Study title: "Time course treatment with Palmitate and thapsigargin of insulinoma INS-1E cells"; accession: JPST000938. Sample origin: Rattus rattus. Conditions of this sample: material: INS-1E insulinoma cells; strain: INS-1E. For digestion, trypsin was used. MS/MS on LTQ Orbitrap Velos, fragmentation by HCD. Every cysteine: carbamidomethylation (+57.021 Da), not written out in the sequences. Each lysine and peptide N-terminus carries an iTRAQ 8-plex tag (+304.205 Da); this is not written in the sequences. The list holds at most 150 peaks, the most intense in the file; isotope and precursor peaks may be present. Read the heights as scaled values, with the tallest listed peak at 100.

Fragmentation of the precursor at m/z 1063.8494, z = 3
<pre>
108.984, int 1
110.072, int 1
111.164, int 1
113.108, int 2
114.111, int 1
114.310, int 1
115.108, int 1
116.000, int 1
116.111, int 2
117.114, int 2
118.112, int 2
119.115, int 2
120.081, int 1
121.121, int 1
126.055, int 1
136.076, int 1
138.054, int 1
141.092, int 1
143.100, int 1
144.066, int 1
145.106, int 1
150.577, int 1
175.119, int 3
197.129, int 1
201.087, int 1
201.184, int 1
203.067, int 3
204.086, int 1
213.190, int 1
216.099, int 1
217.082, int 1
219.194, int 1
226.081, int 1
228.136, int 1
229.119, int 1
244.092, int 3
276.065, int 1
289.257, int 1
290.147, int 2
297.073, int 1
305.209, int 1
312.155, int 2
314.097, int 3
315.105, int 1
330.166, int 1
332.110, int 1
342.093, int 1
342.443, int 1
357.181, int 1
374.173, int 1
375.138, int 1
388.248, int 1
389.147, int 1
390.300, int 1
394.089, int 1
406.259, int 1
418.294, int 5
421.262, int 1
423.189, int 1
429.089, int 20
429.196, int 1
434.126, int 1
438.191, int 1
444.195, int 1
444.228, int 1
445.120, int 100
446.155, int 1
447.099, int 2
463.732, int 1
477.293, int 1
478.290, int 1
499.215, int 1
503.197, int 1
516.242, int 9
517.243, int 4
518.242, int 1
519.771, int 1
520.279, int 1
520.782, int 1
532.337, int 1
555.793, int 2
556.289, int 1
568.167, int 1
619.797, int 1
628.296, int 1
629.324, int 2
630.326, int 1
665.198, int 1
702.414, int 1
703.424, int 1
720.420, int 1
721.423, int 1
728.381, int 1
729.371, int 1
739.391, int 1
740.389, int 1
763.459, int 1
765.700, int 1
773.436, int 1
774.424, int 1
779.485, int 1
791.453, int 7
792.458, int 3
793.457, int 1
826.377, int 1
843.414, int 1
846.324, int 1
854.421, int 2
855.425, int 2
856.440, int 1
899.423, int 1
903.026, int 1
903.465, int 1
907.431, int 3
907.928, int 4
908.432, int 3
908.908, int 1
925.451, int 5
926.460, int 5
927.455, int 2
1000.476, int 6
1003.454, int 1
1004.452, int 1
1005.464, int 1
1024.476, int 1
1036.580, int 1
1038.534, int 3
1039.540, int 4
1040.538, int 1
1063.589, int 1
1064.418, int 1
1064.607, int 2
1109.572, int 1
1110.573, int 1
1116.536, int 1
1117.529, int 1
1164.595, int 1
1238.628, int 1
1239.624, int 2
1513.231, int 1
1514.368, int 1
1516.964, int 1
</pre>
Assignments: y1 = 175.119, y2 = 290.147, y4 = 516.242, y5 = 629.324, y6 = 728.381, y7 = 843.414, y8 = 1003.454, y9 = 1116.536, b1 = 418.294, b2 = 532.337, b4 = 720.420, b5 = 791.453, y4-NH3 = 499.215, y7-NH3 = 826.377, b4-H2O = 702.414, b5-H2O = 773.436, b5-NH3 = 774.424, a1 = 390.300, a5 = 763.459, Y immonium = 136.076, cleaved tag = 305.209, reporter = 113.108, reporter = 114.111, reporter = 115.108, reporter = 116.111, reporter = 117.114, reporter = 118.112, reporter = 119.115, reporter = 121.121, y4 iso1 = 517.243, y4 iso2 = 518.242, y5 iso1 = 630.326, b4-H2O iso1 = 703.424, b4 iso1 = 721.423, b5 iso1 = 792.458, b5 iso2 = 793.457, y8 iso1 = 1004.452, y8 iso2 = 1005.464, y9 iso1 = 1117.529
Rank 1: INSTAPFEEQDNYFLLCDVLPEDR, probability 0.90
Formula: C134[13C]7H213N34[15N]O47S; Monoisotopic mass: 3188.5279 Da; Precursor mass error: -0.5 ppm; Share of listed intensity explained: 22%; From protein: Zinc finger protein 277 (Zfp277, A0A8I5ZM30); Location: 254-277; Observed mass: 3188.526 Da